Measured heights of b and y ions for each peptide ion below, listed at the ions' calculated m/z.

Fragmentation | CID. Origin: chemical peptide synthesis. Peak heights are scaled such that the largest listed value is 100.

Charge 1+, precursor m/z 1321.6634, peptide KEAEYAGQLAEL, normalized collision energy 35
[445.266,1%] (y4); [458.225,1%] (b4); [573.324,1%] (y5); [621.288,9%] (b5); [630.346,1%] (y6); [692.325,14%] (b6); [701.383,1%] (y7); [749.346,5%] (b7); [864.446,5%] (y8); [877.405,29%] (b8)
[990.489,54%] (b9); [993.489,2%] (y9); [1061.526,62%] (b10); [1064.526,1%] (y10); [1190.569,100%] (b11); [1193.568,1%] (y11)

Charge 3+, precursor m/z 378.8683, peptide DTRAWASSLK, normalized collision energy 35
[147.113,4%] (y1); [174.118,1%] (y3++); [187.095,6%] (b3++); [217.634,27%] (y4++); [222.614,4%] (b4++); [253.153,19%] (y5++); [260.197,4%] (y2); [315.653,88%] (b5++); [346.192,15%] (y6++); [347.229,24%] (y3)
[351.172,100%] (b6++); [373.183,4%] (b3); [381.711,1%] (y7++); [394.688,9%] (b7++); [434.261,98%] (y4); [438.204,6%] (b8++); [444.220,21%] (b4); [459.761,43%] (y8++); [494.746,8%] (b9++); [505.298,79%] (y5)
[630.299,13%] (b5); [691.377,2%] (y6); [701.337,7%] (b6); [762.414,1%] (y7); [788.369,1%] (b7); [875.401,1%] (b8); [918.516,1%] (y8)

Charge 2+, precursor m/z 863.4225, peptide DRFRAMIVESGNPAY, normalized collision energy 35
[253.118,1%] (y2); [272.135,1%] (b2); [350.171,5%] (y3); [419.204,1%] (b3); [464.214,1%] (y4); [495.271,4%] (b8++); [521.235,4%] (y5); [559.792,15%] (b9++); [575.305,4%] (b4); [603.308,4%] (b10++)
[608.267,4%] (y6); [631.819,8%] (b11++); [646.342,3%] (b5); [654.324,13%] (y12++); [688.841,21%] (b12++); [737.310,6%] (y7); [737.367,6%] (b13++); [772.886,31%] (b14++); [777.382,3%] (b6); [805.909,100%] (y14++)
[836.378,7%] (y8); [890.466,2%] (b7); [949.463,1%] (y9); [989.535,2%] (b8); [1080.503,1%] (y10); [1118.578,3%] (b9); [1151.540,2%] (y11); [1205.609,1%] (b10); [1262.631,2%] (b11); [1307.641,1%] (y12)
[1376.674,2%] (b12); [1454.710,2%] (y13); [1544.764,1%] (b14)

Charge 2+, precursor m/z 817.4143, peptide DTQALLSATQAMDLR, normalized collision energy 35
[288.203,22%] (y2); [345.140,4%] (b3); [403.230,46%] (y3); [416.178,14%] (b4); [453.229,1%] (y8++); [529.262,30%] (b5); [534.270,37%] (y4); [553.287,2%] (y10++); [605.308,53%] (y5); [642.346,59%] (b6)
[645.348,7%] (y12++); [709.377,7%] (y13++); [729.378,33%] (b7); [733.366,36%] (y6); [800.415,66%] (b8); [834.414,66%] (y7); [901.463,25%] (b9); [905.451,47%] (y8); [992.483,100%] (y9); [1029.521,16%] (b10)
[1100.558,38%] (b11); [1105.567,46%] (y10); [1218.651,9%] (y11); [1231.599,42%] (b12); [1289.688,4%] (y12); [1346.626,13%] (b13); [1417.747,1%] (y13); [1459.710,18%] (b14)

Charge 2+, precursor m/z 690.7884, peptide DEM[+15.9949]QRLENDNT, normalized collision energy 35
[234.108,4%] (y2); [245.077,1%] (b2); [349.135,5%] (y3); [392.112,4%] (b3); [395.182,1%] (b6++); [431.207,1%] (y7++); [459.703,1%] (b7++); [463.178,19%] (y4); [495.236,1%] (y8++); [516.724,6%] (b8++)
[520.171,5%] (b4); [568.754,9%] (y9++); [574.238,23%] (b9++); [592.221,14%] (y5); [631.259,69%] (b10++); [633.275,8%] (y10++); [676.272,29%] (b5); [705.305,15%] (y6); [789.356,45%] (b6); [861.406,8%] (y7)
[918.399,100%] (b7); [989.465,6%] (y8); [1032.442,38%] (b8); [1136.500,2%] (y9); [1147.468,31%] (b9); [1261.511,1%] (b10); [1265.543,1%] (y10)

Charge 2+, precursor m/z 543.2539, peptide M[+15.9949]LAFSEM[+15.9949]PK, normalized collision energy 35
[244.166,8%] (y2); [261.127,44%] (b2); [304.141,3%] (y5++); [332.164,46%] (b3); [377.676,1%] (y6++); [391.201,6%] (y3); [413.194,1%] (y7++); [469.736,1%] (y8++); [479.232,19%] (b4); [520.244,10%] (y4)
[566.264,2%] (b5); [607.276,35%] (y5); [695.307,2%] (b6); [754.344,100%] (y6); [825.381,76%] (y7); [842.342,8%] (b7); [938.465,2%] (y8); [939.395,1%] (b8)

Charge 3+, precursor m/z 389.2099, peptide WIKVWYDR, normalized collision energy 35
[145.577,1%] (y2++); [175.119,9%] (y1); [214.636,1%] (b3++); [227.108,8%] (y3++); [264.171,1%] (b4++); [290.146,18%] (y2); [300.171,7%] (b2); [320.148,8%] (y4++); [357.210,8%] (b5++); [369.682,20%] (y5++)
[428.266,1%] (b3); [433.730,36%] (y6++); [438.742,2%] (b6++); [453.209,49%] (y3); [490.272,100%] (y7++); [496.255,15%] (b7++); [527.334,3%] (b4); [639.289,10%] (y4); [713.413,1%] (b5); [738.357,20%] (y5)
[866.452,1%] (y6); [876.477,1%] (b6)

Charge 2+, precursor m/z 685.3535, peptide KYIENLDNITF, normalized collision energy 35
[267.134,35%] (y2); [292.166,1%] (b2); [380.218,2%] (y3); [381.213,1%] (b6++); [405.250,5%] (b3); [494.261,2%] (y4); [495.748,3%] (b8++); [534.292,7%] (b4); [552.290,14%] (b9++); [602.814,100%] (b10++)
[609.288,4%] (y5); [648.335,4%] (b5); [722.372,3%] (y6); [761.419,11%] (b6); [836.415,4%] (y7); [876.446,7%] (b7); [965.457,5%] (y8); [990.489,12%] (b8); [1078.542,1%] (y9); [1103.573,73%] (b9)
[1204.621,13%] (b10); [1241.605,1%] (y10)

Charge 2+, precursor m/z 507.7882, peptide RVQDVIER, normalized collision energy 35
[175.119,14%] (y1); [250.135,1%] (b4++); [256.177,1%] (b2); [258.661,1%] (y4++); [299.669,1%] (b5++); [304.162,1%] (y2); [356.211,1%] (b6++); [380.203,1%] (y6++); [384.235,2%] (b3); [417.246,1%] (y3)
[420.732,1%] (b7++); [429.738,1%] (y7++); [499.262,100%] (b4); [516.314,51%] (y4); [598.331,8%] (b5); [631.341,3%] (y5); [711.415,14%] (b6); [759.400,4%] (y6); [840.457,27%] (b7); [858.468,8%] (y7)

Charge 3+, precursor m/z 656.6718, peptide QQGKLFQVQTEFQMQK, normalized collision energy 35
[203.610,1%] (y3++); [257.124,5%] (b2); [275.171,7%] (y2); [278.166,2%] (b5++); [314.146,4%] (b3); [341.173,8%] (y5++); [406.212,23%] (y3); [442.241,19%] (b4); [456.218,39%] (y7++); [465.264,15%] (b8++)
[520.247,48%] (y8++); [529.293,16%] (b9++); [534.270,24%] (y4); [555.325,17%] (b5); [569.782,18%] (y9++); [579.817,12%] (b10++); [633.811,38%] (y10++); [681.339,42%] (y5); [702.393,3%] (b6); [707.345,12%] (y11++)
[717.872,7%] (b12++); [763.887,5%] (y12++); [781.902,9%] (b13++); [810.381,43%] (y6); [827.935,12%] (y13++); [830.452,6%] (b7); [847.422,14%] (b14++); [856.445,54%] (y14++); [911.429,100%] (y7); [911.451,100%] (b15++)
[920.475,7%] (y15++); [929.520,6%] (b8); [1039.488,36%] (y8); [1057.579,2%] (b9); [1138.556,14%] (y9); [1158.627,1%] (b10); [1413.683,1%] (y11); [1526.767,1%] (y12)